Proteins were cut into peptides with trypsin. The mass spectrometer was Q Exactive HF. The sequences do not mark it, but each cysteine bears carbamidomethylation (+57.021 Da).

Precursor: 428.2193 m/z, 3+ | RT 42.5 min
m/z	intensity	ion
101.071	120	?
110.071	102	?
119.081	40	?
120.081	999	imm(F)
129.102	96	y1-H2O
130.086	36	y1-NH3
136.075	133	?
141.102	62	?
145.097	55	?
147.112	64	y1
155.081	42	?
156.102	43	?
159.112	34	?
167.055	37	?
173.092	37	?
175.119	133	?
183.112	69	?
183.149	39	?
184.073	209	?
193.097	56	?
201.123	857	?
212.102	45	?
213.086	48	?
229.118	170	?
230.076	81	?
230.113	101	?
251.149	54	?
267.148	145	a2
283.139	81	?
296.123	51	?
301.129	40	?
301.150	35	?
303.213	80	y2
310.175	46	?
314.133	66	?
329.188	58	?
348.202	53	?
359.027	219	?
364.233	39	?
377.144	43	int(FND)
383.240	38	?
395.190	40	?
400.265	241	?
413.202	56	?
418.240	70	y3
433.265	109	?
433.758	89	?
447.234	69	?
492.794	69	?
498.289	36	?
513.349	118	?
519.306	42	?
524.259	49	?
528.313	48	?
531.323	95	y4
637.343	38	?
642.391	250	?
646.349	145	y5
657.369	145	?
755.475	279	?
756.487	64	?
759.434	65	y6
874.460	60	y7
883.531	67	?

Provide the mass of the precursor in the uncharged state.
It comes to 1281.636 Da, via (m/z − 1.00728) × 3.

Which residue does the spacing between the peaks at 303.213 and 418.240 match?
The spacing of 115.027 matches aspartate (D), whose residue mass is 115.027.

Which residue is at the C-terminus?
K, lysine.

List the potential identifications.
FFNDLDIDRK - 0.99
Likely co-fragmented peptide: DLATQLEIPKR [z=3] - y1 175.119, b2 229.118, y3 400.265, y4 513.349, y5 642.391, y6 755.475, y7 883.531